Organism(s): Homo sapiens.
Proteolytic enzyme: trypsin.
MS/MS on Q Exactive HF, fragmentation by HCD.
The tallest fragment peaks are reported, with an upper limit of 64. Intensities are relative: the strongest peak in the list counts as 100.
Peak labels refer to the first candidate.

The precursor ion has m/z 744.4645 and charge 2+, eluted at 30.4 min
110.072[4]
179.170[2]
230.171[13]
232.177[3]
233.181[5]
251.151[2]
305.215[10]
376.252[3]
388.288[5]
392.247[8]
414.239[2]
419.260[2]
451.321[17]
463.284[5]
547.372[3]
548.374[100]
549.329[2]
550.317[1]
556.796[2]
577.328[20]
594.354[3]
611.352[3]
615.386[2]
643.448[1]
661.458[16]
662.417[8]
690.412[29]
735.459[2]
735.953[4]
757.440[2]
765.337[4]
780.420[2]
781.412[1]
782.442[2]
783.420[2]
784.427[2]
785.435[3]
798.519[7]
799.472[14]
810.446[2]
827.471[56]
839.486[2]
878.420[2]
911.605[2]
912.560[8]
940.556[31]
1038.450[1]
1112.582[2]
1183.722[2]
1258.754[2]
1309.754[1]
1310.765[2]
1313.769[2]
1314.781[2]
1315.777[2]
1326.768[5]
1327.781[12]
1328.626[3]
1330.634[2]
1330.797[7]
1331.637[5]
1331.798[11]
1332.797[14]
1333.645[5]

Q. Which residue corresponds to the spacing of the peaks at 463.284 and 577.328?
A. Observed difference: 114.044. Matching residue: asparagine (N). Residue mass: 114.043.

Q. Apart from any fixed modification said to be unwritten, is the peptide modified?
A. The answer is yes: a TMTpro tag on the N-terminus and a TMTpro tag on K8.

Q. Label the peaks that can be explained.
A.
y1 +K(+304.21): 451.321
y2 +P: 548.374
y3 +L: 661.458
y4 +H: 798.519
y5 +L: 911.605
b1 +(+304.21)-S: 392.247
b2 +A: 463.284
b3 +N: 577.328
b4 +L: 690.412
b5 +H: 827.471
b5^2: 414.239
b6 +L: 940.556
y3-H2O: 643.448
b5-NH3: 810.446
a3: 549.329
a4: 662.417
a5: 799.472
a6: 912.560
prec-H2O^2: 735.459
prec-NH3^2: 735.953
internal LH: 251.151
Imm-H: 110.072
cleaved tag: 305.215

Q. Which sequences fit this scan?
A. (+304.21)-SANLHLPK(+304.21) [confident, 99%]

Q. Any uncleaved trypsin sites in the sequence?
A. No site was missed.

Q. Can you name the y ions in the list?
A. y1, y2, y3, y4 and y5.

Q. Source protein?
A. Alpha-1-antiproteinase (SERPINA1, P34955, Bos taurus), residues 305 to 312.